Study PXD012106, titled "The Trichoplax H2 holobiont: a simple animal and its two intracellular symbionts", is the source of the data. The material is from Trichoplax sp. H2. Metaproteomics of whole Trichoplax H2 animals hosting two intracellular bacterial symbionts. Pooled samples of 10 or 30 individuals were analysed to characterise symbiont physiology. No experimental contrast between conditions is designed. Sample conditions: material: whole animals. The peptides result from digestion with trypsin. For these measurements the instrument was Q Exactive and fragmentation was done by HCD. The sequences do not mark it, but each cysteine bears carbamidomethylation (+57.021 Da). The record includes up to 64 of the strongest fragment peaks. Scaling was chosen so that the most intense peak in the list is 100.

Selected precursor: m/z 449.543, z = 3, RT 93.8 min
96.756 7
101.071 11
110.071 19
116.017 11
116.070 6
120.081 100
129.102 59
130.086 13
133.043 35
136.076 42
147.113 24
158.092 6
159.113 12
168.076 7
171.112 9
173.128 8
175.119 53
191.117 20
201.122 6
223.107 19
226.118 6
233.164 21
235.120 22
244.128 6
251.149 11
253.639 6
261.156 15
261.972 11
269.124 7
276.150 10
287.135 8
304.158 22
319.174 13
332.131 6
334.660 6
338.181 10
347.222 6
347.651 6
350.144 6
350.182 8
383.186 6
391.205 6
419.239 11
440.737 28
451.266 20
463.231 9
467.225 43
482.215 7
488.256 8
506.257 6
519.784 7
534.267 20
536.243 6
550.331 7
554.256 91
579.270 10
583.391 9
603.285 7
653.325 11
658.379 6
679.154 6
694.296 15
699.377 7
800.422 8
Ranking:
1. DPHLACVSYER, very strong
Modifications: only the fixed ones; Monoisotopic mass: 1345.6085 Da; Bonds covered: 8 of 10; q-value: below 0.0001; Neutral mass: 1345.607 Da
Assignments: 110.071: imm H; 133.043: imm C(cam); 136.076: imm Y; 158.092: y1-NH3; 175.119: y1; 287.135: y2-NH3; 304.158: y2; 332.131: b3-H2O; 347.651: b6(2+); 350.144: b3; 419.239: internal-PHLA; 463.231: b4; 467.225: y3; 482.215: internal-HLAC; 534.267: b5; 536.243: y4-H2O; 554.256: y4; 579.270: internal-PHLAC; 653.325: y5; 694.296: b6